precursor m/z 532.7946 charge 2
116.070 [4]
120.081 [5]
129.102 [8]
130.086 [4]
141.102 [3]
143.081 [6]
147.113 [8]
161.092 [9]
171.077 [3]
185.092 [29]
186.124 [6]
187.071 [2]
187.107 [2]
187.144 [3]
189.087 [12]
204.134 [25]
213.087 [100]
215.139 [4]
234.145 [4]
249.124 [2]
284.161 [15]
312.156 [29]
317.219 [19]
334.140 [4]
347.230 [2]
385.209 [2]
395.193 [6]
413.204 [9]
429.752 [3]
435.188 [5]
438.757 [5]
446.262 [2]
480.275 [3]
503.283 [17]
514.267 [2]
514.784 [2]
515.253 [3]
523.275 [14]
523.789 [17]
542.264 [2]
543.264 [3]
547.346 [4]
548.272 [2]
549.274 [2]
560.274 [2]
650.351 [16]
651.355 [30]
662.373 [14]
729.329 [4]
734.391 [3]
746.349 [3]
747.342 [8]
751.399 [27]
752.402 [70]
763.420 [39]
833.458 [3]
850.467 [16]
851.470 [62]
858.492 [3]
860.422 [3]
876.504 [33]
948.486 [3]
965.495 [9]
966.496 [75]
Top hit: STLTDSLLSK (0.99)
PTMs: none; Monoisotopic mass: 1063.5761 Da; Explained intensity: 23%; Cleavages seen: 7 of 9; Observed mass: 1063.575 Da
Peak labels: 147.113 y(1); 234.145 y(2); 347.230 y(3); 547.346 y(5); 662.373 y(6); 763.420 y(7); 876.504 y(8); 438.757 y(8)(2+); 189.087 b(2); 129.102 y(1)-H2O; 130.086 y(1)-NH3; 858.492 y(8)-H2O; 429.752 y(8)-H2O(2+); 480.275 y(9)-H2O(2+); 171.077 b(2)-H2O; 284.161 b(3)-H2O; 385.209 b(4)-H2O; 161.092 a(2); 523.789 precursor-H2O(2+)

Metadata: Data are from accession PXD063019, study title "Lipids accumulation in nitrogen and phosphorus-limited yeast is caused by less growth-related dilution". The study covers Yarrowia lipolytica and Rhodotorula toruloides. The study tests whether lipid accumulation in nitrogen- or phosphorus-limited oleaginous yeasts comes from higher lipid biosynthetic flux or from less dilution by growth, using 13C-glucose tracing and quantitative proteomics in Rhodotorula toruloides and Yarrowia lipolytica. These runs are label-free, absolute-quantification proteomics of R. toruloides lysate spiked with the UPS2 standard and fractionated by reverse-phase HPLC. Sample details: strain: IFO0880; material: cells; method: label-free data-dependent acquisition, Orbitrap Fusion Lumos. The digest was prepared with trypsin. Fragmentation type: HCD.